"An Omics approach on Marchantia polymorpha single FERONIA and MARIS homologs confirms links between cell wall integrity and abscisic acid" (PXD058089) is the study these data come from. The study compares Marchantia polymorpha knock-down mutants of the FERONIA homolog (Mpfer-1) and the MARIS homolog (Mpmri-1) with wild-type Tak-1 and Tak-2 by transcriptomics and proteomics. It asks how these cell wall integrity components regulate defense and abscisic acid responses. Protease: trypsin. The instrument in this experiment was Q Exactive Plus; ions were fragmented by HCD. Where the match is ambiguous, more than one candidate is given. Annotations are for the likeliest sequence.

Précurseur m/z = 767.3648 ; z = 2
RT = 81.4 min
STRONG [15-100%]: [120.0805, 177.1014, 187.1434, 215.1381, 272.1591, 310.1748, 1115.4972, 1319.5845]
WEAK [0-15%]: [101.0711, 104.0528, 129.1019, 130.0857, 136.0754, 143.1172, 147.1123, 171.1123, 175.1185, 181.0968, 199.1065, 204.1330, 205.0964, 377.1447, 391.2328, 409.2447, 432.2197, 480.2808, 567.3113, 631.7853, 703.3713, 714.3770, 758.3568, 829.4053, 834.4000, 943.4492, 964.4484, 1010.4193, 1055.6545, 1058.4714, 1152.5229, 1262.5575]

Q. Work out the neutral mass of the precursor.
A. Applying (m/z − 1.00728) × 2 yields 1532.715 Da.

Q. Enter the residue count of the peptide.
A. Residues: 14.

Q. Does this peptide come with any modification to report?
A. Nope.

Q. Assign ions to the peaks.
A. 147.1123 (y1+ +K); 310.1748 (y2+ +Y); 409.2447 (y3+ +V); 480.2808 (y4+ +A); 567.3113 (y5+ +S); 714.3770 (y6+ +F); 829.4053 (y7+ +D); 943.4492 (y8+ +N); 1058.4714 (y9+ +D); 1115.4972 (y10+ +G); 1262.5575 (y11+ +F); 631.7853 (y11++); 1319.5845 (y12+ +G); 215.1381 (b2+ +TL); 272.1591 (b3+ +G); 129.1019 (y1-H2O+); 130.0857 (y1-NH3+); 391.2328 (y3-H2O+); 187.1434 (a2+); 758.3568 (precursor-H2O++); 143.1172 (int LG-CO); 171.1123 (int LG); 177.1014 (int GF-CO); 205.0964 (int GF); 377.1447 (int NDF); 120.0805 (F immonium); 136.0754 (Y immonium)

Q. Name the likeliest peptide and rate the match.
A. TLGFGDNDFSAVYK
Probability correct: 99%

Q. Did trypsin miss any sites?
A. None were missed.